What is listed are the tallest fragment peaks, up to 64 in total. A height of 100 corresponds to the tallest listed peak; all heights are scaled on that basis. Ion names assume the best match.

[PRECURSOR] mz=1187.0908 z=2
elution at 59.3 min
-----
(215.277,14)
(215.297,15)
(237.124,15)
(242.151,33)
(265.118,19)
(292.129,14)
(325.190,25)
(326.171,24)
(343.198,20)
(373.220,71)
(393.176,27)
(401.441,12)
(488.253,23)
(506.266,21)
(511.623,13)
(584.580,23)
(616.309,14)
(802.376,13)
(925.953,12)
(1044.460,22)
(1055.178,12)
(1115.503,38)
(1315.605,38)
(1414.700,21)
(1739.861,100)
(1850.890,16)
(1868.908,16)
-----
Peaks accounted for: 373.220 y3; 488.253 y4; 802.376 y7; 1044.460 y9; 1115.503 y10; 1315.605 y11; 1414.700 y12; 1739.861 y15; 242.151 b2; 343.198 b3; 506.266 b4; 1850.890 y16-NH3; 925.953 y16-NH3++; 325.190 b3-H2O; 326.171 b3-NH3; 616.309 b5-H2O; 1868.908 b16-NH3; 237.124 int(TY-CO); 265.118 int(TY); 292.129 int(YQ); 393.176 int(QTY)
Suggested sequence: LQTYQPEVVK[+72.0211]ANQAENDPTR [probable]
Formula: C101H161N29O37 | Calculated mass: 2372.1608 Da | Intensity explained: 87% | Cleavages seen: 11 of 19 | Protein's organism: Homo sapiens | Neutral mass: 2372.167 Da

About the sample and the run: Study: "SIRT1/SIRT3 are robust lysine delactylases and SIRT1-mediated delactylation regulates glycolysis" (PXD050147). Sample organism: Homo sapiens. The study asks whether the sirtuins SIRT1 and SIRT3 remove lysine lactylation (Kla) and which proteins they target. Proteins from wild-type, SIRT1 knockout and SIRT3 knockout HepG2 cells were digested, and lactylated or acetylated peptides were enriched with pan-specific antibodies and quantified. HepG2 cell lysates were digested in solution with trypsin. Peptides were enriched with pan anti-Kla or pan anti-Kac antibody beads in NETN buffer, eluted with 0.1% TFA, and analysed label-free on a Q Exactive HF. Experimental condition: strain: HepG2; material: cells; health: hepatoblastoma; genotype: wild type; extract: lysine lactylation peptide enrichment (pan anti-Kla). The digesting enzyme was trypsin. Spectra were acquired by HCD fragmentation; the instrument was Q Exactive HF.